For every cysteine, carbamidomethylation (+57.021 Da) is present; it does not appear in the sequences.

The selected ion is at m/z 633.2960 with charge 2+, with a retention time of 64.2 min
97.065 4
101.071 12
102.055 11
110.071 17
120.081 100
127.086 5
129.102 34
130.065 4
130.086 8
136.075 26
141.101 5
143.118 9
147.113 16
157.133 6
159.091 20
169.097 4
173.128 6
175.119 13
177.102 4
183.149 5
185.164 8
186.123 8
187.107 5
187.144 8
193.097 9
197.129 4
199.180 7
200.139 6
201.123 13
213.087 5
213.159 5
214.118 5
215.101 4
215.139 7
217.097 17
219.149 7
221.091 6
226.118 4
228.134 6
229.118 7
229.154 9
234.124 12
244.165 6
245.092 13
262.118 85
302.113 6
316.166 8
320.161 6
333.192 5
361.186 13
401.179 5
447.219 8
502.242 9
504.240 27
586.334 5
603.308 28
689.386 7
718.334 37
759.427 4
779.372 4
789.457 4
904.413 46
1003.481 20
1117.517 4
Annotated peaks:
* 147.113 = y1 +K
* 447.219 = y4 +GQD
* 504.240 = y5 +G
* 603.308 = y6 +V
* 718.334 = y7 +D
* 904.413 = y8 +W
* 502.242 = y9++ +V
* 1117.517 = y10 +N
* 262.118 = b2 +FN
* 361.186 = b3 +V
* 129.102 = y1-H2O
* 130.086 = y1-NH3
* 245.092 = b2-NH3
* 234.124 = a2
* 333.192 = a3
* 186.123 = int NV-CO
* 187.107 = int DV-CO
* 214.118 = int NV
* 215.101 = int DV
* 302.113 = int WD
* 401.179 = int VWD
* 101.071 = Imm-Q
* 120.081 = Imm-F
* 159.091 = Imm-W
Candidate sequences:
* FNVWDVGGQDK via the M+1 peak (90%)
Modified residues: none; Calculated monoisotopic mass: 1263.5884 Da; Backbone bonds with an ion: 8 of 10; Protein match: ADP-ribosylation factor 6 (ARF6, P62330); Order taken from the database: G8-D10

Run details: The origin of the sample is Homo sapiens. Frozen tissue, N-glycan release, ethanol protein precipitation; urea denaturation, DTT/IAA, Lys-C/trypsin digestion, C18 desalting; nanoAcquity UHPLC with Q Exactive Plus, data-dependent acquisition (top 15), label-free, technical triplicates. Conditions of this sample: material: lung tissue; clinical group: lung adenocarcinoma tumor; method: nanoLC-MS/MS, Q Exactive Plus, data-dependent, label-free. Peptides were generated by digestion with trypsin. Tandem mass spectra were obtained by HCD.